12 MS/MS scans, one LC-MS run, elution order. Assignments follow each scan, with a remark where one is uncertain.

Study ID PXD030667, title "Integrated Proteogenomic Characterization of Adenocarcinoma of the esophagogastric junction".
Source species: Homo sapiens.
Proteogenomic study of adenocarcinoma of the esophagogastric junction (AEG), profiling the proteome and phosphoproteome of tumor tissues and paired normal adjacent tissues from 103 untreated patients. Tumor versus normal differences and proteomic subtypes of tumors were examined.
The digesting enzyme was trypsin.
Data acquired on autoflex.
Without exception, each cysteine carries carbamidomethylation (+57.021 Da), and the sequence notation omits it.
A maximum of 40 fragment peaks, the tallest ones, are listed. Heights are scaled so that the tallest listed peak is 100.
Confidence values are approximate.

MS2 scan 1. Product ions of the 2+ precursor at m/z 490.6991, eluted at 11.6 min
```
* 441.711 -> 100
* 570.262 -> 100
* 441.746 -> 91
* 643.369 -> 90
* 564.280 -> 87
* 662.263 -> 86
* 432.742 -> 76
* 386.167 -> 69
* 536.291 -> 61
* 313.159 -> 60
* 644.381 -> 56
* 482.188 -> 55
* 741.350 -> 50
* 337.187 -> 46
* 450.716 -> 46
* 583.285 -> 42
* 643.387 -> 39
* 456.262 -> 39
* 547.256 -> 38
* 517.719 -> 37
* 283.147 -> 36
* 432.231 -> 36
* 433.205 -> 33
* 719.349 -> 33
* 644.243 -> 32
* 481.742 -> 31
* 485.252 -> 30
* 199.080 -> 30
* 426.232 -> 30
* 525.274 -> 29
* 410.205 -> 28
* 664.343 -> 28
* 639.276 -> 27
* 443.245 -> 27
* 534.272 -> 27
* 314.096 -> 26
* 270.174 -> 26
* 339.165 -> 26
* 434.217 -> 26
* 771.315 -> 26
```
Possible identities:
- RSS[Phospho]PPGHY (0.65)
- RS[Phospho]SPPGHY (0.10)
Peak assignments under the best match:
ion	m/z
parent-H3PO4++	441.71
y(5)+	570.26
b(6)-H3PO4+	564.28
b(6)+	662.26
b(3)-H3PO4+	313.16
parent-NH3++	482.19
b(6)-H2O+	644.24
y(6)-H3PO4+	639.28

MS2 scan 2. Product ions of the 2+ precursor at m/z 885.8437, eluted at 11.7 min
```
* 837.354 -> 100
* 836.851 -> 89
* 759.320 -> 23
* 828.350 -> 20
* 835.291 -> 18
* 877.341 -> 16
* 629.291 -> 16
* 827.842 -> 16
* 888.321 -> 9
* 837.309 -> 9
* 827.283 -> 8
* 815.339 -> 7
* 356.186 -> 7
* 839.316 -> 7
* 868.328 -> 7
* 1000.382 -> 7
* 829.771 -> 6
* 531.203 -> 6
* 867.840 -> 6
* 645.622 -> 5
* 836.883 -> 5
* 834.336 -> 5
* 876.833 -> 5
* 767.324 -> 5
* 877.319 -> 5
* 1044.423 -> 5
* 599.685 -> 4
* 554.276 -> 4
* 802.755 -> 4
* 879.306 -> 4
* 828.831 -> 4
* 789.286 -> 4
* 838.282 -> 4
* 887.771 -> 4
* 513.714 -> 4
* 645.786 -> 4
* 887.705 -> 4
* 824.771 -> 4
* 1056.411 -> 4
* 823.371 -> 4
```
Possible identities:
- REEQTDTS[Phospho]DGESVTH (0.25)
- REEQTDT[Phospho]SDGESVTH (0.20)
- REEQT[Phospho]DTSDGESVTH (0.10)
Peak assignments under the best match:
ion	m/z
parent-H3PO4++ isotope	837.35
parent-H3PO4++	836.85
b(6)+	759.32
parent-NH3++	877.34
y(6)+	629.29
parent-H2O++	876.83
b(9)-H3PO4+	1044.42

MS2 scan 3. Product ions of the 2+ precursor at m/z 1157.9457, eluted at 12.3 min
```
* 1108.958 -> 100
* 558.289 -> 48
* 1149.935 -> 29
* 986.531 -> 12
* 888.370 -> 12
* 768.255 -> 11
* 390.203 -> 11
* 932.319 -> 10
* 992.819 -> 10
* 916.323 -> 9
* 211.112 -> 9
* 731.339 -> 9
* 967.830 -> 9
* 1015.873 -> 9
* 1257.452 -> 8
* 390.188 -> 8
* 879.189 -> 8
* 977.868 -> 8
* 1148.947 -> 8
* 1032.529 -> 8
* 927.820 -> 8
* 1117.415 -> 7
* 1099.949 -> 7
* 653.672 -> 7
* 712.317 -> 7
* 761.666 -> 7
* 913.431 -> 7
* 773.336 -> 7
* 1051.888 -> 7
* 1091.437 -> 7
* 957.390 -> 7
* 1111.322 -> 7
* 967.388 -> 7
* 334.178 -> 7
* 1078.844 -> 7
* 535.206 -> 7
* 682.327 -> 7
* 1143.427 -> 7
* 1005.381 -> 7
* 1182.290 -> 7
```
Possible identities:
- RETEEQDS[Phospho]DSAEQGDPAGEGK (0.55)
- RETEEQDSDS[Phospho]AEQGDPAGEGK (0.10)
Peak assignments under the best match:
ion	m/z
parent-H3PO4++	1108.96
y(6)+	558.29
b(7)+	888.37
y(4)+	390.20
b(10)+	1257.45
parent-H2O++	1148.95
b(16)++	927.82
y(8)-H2O+	712.32
b(6)+	773.34
b(8)-H3PO4+	957.39

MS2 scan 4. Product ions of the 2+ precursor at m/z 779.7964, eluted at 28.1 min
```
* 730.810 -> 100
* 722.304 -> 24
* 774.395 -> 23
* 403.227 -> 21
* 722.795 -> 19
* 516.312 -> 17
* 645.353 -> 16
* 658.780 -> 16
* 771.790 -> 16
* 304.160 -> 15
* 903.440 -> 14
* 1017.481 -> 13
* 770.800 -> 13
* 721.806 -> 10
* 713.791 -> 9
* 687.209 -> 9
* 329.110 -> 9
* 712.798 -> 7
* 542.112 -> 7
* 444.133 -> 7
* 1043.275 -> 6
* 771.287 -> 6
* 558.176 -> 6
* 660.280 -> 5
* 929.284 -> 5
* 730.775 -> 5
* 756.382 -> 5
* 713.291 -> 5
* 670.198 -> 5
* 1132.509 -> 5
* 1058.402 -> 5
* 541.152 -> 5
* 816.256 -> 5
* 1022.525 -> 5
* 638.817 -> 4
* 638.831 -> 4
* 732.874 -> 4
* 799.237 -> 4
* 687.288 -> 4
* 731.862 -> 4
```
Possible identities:
- SGDS[Phospho]DNEEELVER (0.85)
- S[Phospho]GDSDNEEELVER (0.10)
Modifications: phosphorylation on S4
Chemical formula: C57H92N17O32P
Cleavages seen: 8 of 12
From protein: RNA-binding protein 5 (RBM5, P52756)
Termini: one end was not made by the enzyme
Peak assignments under the best match:
ion	m/z
parent-H3PO4++	730.81
y(6)+	774.40
y(3)+	403.23
y(4)+	516.31
y(5)+	645.35
y(11)-H3PO4++	658.78
y(2)+	304.16
y(7)+	903.44
y(8)+	1017.48
b(4)-H3PO4+	329.11
b(5)+	542.11
b(5)-H3PO4+	444.13
b(9)+	1043.28
parent-NH3++	771.29
b(6)-H3PO4+	558.18
y(6)-H2O+	756.38
y(9)+	1132.51
b(8)-H3PO4+	816.26
y(12)-H3PO4++	687.29

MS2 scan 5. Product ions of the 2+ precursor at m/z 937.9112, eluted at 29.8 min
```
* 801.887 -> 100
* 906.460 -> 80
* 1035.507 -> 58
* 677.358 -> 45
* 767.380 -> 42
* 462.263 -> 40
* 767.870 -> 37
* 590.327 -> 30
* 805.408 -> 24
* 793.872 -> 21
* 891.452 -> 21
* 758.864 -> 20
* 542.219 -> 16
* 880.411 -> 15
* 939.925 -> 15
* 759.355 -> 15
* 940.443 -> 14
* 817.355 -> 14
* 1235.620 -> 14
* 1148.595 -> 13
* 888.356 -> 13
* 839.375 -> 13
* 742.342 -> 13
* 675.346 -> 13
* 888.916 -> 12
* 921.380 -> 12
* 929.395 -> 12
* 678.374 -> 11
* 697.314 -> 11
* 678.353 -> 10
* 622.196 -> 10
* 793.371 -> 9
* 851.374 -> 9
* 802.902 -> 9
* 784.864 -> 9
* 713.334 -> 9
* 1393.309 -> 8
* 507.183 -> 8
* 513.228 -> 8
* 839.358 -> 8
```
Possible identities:
- SSS[Phospho]PSNSLETQSQSLSR (0.90)
Modifications: phosphorylation on S3
Chemical formula: C70H120N23O35P
Cleavages seen: 10 of 16
From protein: Ubiquitin conjugation factor E4 B (UBE4B, O95155)
Termini: one end was not made by the enzyme
Peak assignments:
ion	m/z
y(15)-H3PO4++	801.89
y(8)+	906.46
y(9)+	1035.51
y(6)+	677.36
y(14)++	767.38
y(4)+	462.26
y(5)+	590.33
y(7)+	805.41
y(14)-NH3++	758.86
b(6)-H3PO4+	542.22
y(11)+	1235.62
y(10)+	1148.60
b(8)-H3PO4+	742.34
y(12)++	675.35
parent-H3PO4++	888.92
parent-NH3++	929.40
b(6)-H2O+	622.20

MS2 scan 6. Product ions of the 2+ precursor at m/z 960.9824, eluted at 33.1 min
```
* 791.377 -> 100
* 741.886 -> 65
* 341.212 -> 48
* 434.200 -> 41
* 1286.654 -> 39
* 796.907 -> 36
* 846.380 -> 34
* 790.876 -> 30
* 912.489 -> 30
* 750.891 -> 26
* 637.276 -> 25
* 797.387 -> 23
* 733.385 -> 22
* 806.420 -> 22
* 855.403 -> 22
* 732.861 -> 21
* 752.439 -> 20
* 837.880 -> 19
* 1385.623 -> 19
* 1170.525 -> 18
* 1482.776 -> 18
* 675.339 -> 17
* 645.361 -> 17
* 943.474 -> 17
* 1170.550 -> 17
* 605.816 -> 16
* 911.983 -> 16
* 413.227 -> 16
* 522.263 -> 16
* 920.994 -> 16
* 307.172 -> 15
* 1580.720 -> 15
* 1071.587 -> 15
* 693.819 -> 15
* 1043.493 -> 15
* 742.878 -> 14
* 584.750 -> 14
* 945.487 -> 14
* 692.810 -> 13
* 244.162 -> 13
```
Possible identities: not identified

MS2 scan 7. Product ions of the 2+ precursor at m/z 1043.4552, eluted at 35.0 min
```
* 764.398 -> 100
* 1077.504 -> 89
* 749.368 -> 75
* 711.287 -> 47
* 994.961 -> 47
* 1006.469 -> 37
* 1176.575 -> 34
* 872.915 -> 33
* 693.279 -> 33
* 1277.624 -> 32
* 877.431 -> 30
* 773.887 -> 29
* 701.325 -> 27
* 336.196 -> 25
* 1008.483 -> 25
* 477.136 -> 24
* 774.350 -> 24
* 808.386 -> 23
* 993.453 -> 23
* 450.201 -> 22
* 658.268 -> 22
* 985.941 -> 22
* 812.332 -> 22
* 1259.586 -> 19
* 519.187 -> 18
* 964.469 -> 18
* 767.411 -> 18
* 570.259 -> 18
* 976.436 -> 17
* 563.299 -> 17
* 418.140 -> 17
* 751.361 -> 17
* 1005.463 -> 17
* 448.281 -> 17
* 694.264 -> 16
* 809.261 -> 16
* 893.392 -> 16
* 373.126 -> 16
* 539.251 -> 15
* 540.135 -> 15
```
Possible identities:
- NEES[Phospho]PTATVAEQGEDITSK (0.99)
Modifications: phosphorylation on S4
Chemical formula: C81H133N22O40P
Cleavages seen: 9 of 18
From protein: Peptidyl-prolyl cis-trans isomerase FKBP5 (FKBP5, Q13451)
Termini: one end was not made by the enzyme
Peak assignments:
ion	m/z
y(10)+	1077.50
y(7)+	749.37
b(7)-H3PO4+	711.29
y(9)+	1006.47
y(11)+	1176.58
y(17)-H3PO4++	872.92
y(12)+	1277.62
y(8)+	877.43
y(15)++	773.89
y(16)-H3PO4++	808.39
b(8)-H3PO4+	812.33
y(5)+	563.30
y(4)+	448.28
b(7)+	809.26
y(10)++	539.25
b(4)+	540.14

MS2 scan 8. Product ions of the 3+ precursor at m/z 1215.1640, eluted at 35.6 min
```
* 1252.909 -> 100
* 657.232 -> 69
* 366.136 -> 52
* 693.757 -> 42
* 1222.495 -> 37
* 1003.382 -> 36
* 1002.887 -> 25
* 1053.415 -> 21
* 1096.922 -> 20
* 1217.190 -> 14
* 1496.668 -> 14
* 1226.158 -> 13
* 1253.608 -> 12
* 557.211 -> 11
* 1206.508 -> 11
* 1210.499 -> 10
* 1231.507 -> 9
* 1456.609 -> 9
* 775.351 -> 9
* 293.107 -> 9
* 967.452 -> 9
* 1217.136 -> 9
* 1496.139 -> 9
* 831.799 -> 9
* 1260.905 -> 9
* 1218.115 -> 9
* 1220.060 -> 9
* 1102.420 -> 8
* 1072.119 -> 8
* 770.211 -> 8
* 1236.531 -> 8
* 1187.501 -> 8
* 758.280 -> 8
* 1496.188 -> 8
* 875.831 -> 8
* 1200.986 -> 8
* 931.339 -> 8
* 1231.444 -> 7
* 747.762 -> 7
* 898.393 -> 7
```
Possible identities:
- SETSVANGSQSESSVSTPSASFEPNNTCENSQS[Phospho]R as its M+1 isotope (0.25)
- SETSVANGSQSESSVSTPSASFEPNNTCENS[Phospho]QSR as its M+1 isotope (0.20)
- SETSVAN[Deamidated]GSQSESSVSTPSASFEPNNTCENS[Phospho]QSR (0.15)
Peak assignments under the best match:
ion	m/z
y(11)++	693.76
y(17)++ isotope	1003.38
y(17)++	1002.89
y(18)++	1053.42
y(19)++	1096.92
y(4)+	557.21
y(13)++	831.80
y(12)++	758.28

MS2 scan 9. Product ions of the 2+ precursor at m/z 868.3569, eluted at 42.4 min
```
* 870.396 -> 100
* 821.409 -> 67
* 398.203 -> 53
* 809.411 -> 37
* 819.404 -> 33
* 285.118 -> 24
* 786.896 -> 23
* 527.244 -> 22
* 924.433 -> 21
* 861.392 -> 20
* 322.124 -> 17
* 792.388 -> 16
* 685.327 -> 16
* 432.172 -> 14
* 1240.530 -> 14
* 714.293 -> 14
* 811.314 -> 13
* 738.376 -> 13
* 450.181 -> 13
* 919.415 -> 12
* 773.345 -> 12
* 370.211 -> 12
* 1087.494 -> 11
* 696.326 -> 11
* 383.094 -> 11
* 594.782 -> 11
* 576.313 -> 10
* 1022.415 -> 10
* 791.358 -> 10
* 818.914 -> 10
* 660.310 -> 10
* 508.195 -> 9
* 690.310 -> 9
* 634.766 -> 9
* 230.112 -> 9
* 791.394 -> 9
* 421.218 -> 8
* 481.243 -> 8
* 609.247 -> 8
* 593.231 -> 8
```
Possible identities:
- S[Phospho]QSLPNSLDYTQTSD (0.65)
- SQS[Phospho]LPNSLDYTQTSD (0.30)
From protein: Regulator of microtubule dynamics protein 3 (RMDN3, Q96TC7)
Peak assignments under the best match:
ion	m/z
b(4)-H3PO4+	398.20
b(8)-H3PO4+	809.41
b(3)-H3PO4+	285.12
internal-PNSLD	527.24
b(9)-H3PO4+	924.43
y(3)+	322.12
y(4)-H2O+	432.17
y(11)+	1240.53
y(6)+	714.29
y(7)-H2O+	811.31
y(4)+	450.18
b(10)-H3PO4+	1087.49
b(7)-H3PO4+	696.33
b(3)+	383.09
b(9)+	1022.42
internal-PNSLDY	690.31
b(5)+	593.23

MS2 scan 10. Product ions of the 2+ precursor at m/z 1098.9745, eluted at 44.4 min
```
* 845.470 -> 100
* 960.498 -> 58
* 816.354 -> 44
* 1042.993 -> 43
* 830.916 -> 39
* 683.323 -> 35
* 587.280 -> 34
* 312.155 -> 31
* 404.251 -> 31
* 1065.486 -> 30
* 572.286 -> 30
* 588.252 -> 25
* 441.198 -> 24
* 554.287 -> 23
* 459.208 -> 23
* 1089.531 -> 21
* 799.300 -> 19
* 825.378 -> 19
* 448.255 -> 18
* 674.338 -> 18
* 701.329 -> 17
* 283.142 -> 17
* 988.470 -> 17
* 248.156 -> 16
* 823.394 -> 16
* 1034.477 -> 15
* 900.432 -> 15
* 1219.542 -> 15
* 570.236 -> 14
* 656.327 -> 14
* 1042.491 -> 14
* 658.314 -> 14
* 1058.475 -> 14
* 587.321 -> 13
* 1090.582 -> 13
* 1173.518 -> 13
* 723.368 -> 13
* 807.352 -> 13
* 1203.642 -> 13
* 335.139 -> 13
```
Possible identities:
- SAFGLTDDQVS[Phospho]GPPSAPAEDR (0.40)
- SAFGLTDDQVSGPPS[Phospho]APAEDR (0.20)
Peak assignments under the best match:
ion	m/z
y(5)+	587.28
y(11)-H3PO4+	1065.49
y(8)-NH3+	825.38
b(10)+	1034.48
y(6)+	658.31
b(8)+	807.35

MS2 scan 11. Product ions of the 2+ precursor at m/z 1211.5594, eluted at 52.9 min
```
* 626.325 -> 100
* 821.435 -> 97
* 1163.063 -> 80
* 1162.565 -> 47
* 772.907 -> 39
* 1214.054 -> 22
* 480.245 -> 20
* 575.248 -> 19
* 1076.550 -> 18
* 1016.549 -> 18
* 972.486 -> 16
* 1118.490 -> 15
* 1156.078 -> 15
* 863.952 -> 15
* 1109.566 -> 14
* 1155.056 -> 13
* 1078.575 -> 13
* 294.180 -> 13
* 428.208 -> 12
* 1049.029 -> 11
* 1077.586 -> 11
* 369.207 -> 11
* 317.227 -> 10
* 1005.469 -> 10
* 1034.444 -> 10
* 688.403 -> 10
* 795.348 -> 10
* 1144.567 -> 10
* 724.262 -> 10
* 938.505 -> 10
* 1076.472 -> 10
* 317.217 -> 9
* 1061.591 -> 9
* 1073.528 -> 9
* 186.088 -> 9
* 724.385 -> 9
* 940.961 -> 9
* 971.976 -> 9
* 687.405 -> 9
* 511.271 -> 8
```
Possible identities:
- S[Phospho]AAFSESEKDTLPYEELQGLK (0.80)
Peak assignments:
ion	m/z
parent-H3PO4++ isotope	1163.06
parent-H3PO4++	1162.57
b(6)-H3PO4+	575.25
y(9)+	1076.55
b(10)-H3PO4+	1034.44
y(3)+	317.22
y(6)+	687.41

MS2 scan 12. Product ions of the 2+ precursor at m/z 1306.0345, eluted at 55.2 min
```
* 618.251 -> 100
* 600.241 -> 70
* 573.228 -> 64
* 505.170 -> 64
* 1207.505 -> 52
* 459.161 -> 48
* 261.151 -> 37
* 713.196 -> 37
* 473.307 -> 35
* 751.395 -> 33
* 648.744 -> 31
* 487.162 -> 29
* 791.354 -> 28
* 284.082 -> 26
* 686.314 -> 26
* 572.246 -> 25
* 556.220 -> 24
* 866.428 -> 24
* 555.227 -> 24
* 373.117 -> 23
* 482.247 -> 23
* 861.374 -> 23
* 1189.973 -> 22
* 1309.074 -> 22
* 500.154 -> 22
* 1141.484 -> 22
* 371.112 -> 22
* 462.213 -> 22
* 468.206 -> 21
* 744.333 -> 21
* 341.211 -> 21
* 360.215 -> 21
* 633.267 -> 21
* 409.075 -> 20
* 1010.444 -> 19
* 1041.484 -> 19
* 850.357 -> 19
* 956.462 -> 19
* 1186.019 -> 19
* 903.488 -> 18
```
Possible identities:
- ECTNILEGDESDS[Phospho]LTDYDIVGGK as its M+1 isotope (0.50)
- ECTNILEGDESDSLT[Phospho]DYDIVGGK as its M+1 isotope (0.25)
- ECTNILEGDES[Phospho]DSLTDYDIVGGK as its M+1 isotope (0.15)
From protein: Dystonin (DST, Q03001)
Peak assignments under the best match:
ion	m/z
b(5)+	618.25
b(5)-H2O+	600.24
b(4)+	505.17
y(3)+	261.15
y(5)+	473.31
y(7)+	751.40
b(4)-H2O+	487.16
y(8)+	866.43
b(3)-H2O+	373.12